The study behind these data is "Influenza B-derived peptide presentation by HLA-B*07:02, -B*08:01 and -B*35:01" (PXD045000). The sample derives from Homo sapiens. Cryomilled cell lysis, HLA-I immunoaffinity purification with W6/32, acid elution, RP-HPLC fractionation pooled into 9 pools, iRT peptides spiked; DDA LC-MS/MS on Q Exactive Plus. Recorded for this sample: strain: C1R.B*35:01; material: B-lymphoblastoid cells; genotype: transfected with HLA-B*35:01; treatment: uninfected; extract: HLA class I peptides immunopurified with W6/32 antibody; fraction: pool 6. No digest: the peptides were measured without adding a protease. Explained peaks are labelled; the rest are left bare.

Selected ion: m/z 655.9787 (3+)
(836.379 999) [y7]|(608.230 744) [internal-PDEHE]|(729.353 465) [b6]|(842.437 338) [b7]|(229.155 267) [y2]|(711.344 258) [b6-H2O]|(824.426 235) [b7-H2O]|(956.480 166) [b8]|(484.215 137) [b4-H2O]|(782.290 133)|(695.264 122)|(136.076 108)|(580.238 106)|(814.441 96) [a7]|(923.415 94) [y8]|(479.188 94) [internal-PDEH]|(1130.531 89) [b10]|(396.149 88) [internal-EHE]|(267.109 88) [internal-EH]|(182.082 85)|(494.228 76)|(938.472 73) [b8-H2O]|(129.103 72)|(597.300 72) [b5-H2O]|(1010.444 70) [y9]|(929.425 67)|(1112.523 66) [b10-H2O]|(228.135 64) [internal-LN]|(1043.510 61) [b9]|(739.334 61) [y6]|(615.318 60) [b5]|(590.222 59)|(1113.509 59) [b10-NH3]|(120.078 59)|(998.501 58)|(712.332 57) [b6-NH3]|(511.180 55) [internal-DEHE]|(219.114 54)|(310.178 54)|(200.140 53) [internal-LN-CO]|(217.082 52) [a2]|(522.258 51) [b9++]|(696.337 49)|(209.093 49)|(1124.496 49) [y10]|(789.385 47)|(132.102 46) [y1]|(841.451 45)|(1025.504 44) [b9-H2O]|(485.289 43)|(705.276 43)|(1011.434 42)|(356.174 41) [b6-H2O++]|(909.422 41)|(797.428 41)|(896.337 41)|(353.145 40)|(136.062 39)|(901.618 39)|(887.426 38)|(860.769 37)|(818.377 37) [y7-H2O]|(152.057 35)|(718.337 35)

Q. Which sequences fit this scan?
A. EDTRLNINSSPDEHEPL (confidence 0.99)

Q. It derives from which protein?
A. Bone morphogenetic protein receptor type-2 (BMPR2, Q13873), residues 854 to 870.

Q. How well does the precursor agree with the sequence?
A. Taking 655.9765 as the calculated m/z, the error equals +3.4 ppm.

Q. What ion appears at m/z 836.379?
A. The peak at m/z 836.379 is assigned to y7, which represents the last 7 residues (PDEHEPL), charge 1+.

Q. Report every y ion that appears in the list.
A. y1, y2, y6, y7, y8, y9 and y10.